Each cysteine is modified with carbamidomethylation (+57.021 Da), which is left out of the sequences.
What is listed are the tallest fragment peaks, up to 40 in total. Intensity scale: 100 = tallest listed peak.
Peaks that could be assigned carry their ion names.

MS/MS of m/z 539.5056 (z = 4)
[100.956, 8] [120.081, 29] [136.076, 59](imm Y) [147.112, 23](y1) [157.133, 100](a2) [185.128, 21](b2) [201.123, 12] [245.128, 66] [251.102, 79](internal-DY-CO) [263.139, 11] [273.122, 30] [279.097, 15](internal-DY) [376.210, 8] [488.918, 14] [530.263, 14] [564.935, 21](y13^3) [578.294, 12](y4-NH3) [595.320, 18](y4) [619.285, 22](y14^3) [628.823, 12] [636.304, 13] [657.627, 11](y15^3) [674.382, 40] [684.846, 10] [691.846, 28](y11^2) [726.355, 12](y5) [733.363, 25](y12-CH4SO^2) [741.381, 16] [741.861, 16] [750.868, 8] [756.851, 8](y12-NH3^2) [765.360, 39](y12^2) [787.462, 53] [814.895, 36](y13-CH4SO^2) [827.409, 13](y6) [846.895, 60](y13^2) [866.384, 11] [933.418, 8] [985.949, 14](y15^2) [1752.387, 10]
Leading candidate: ALDYYM(ox)LRNGDTMEYRK - almost certain, 99%
Mods: oxidation on M6; Elemental formula: C93H143N25O30S2; Monoisotopic mass: 2153.9874 Da; Precursor mass error: +2.7 ppm; Matched intensity: 61%; Bond coverage: 9 of 16; Stretches of unproven order: A1-L2, L7-D11, E14-R16

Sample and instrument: This one is from Homo sapiens. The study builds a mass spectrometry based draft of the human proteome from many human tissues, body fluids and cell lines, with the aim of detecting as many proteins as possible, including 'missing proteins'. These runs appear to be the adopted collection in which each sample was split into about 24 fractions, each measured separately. The peptides come from proteins digested with trypsin. Fragmentation: HCD.